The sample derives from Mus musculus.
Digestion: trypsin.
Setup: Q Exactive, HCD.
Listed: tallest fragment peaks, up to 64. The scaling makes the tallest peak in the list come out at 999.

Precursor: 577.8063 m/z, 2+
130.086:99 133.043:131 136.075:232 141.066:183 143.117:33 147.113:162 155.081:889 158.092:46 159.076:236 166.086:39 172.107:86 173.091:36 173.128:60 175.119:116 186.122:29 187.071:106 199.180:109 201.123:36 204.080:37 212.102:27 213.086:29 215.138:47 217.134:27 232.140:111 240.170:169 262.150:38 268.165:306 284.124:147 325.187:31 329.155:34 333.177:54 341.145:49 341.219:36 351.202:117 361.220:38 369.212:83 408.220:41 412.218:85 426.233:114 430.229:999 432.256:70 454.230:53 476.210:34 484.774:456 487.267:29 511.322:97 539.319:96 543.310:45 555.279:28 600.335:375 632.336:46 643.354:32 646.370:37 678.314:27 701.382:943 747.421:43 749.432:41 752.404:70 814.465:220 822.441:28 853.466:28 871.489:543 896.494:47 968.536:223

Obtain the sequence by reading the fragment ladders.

Precursor m/z 577.8063 at 2+ works out to 1153.598 Da neutral mass.

In the y series, reading runs from the C-terminus and begins at water plus a proton (19.018):
y1 147.113: +128.095 = K
y ion 333.177: +186.064 = maybe W, or A + D, or E + G; order not shown
y ion 430.229: +97.052 = P
y ion 543.310: +113.081 = L/I
y ion 600.335: +57.025 = G
y ion 701.382: +101.047 = T
y ion 814.465: +113.083 = L/I
y ion 871.489: +57.024 = G
y ion 968.536: +97.047 = P
Subtracting the last y ion from MH+: 186.07 = maybe W, or A + D, or E + G; order not shown

The b ions, taken from the N-terminus, build up from a proton (1.007):
b ion 187.071: +186.064 = maybe W, or A + D, or E + G; order not shown
b ion 284.124: +97.053 = P
b ion 341.145: +57.021 = G
b ion 454.230: +113.085 = L/I
b ion 555.279: +101.049 = T
b ion 822.441: +267.162 = a gap (residues unknown)
Subtracting water and the last b ion from MH+: 314.15 = maybe Q + W; order not shown

Putting the steps together: [gap 186.064]PGLTGLP[gap 186.064]K. This is not a full sequence. Each L may be isoleucine.

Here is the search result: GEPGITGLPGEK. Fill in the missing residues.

- GE: calculated 186.064, observed 186.064
- GE: calculated 186.064, observed 186.064
Whole peptide: calculated 1153.598 Da, measured 1153.598.

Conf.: 99%
Labelled peaks:
y1-NH3: 130.086
y1: 147.113
int(PG): 155.081
a2: 159.076
b2: 187.071
int(IT): 215.138
int(PGI): 268.165
b3: 284.124
int(GLPG): 325.187
y3: 333.177
b4: 341.145
int(PGIT): 369.212
y4-H2O: 412.218
a5: 426.233
y4: 430.229
b5: 454.230
y10++: 484.774
int(PGITGL): 539.319
y5: 543.310
b6: 555.279
y6: 600.335
y7: 701.382
y8: 814.465
b9: 822.441
y9: 871.489
y10: 968.536